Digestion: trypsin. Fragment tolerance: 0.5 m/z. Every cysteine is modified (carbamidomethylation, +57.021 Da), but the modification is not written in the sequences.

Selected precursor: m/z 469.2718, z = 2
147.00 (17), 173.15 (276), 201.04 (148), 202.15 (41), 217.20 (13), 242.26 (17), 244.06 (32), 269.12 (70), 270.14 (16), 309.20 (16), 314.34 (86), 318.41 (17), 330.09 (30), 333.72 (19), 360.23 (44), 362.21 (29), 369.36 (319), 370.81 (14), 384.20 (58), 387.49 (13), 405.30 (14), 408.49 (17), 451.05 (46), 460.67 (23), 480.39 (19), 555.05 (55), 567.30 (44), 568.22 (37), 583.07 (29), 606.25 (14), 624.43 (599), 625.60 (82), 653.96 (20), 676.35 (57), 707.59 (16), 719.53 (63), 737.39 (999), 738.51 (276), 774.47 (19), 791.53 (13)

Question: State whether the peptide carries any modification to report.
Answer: None to report.

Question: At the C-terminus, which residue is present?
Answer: K = lysine.

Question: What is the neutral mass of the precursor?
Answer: 936.529 Da; that is (m/z − 1.00728) times 2.

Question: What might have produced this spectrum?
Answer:
#1 SLIGSYGIK, very strong, 99%

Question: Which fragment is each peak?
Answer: 567.30 -> y5, 624.43 -> y6, 737.39 -> y7, 369.36 -> y7++, 201.04 -> b2, 314.34 -> b3, 719.53 -> y7-H2O, 173.15 -> a2, 625.60 -> y6 isotope, 738.51 -> y7 isotope

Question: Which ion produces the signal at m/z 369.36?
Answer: m/z 369.36 represents y7++, namely the last 7 residues (IGSYGIK), charge 2+.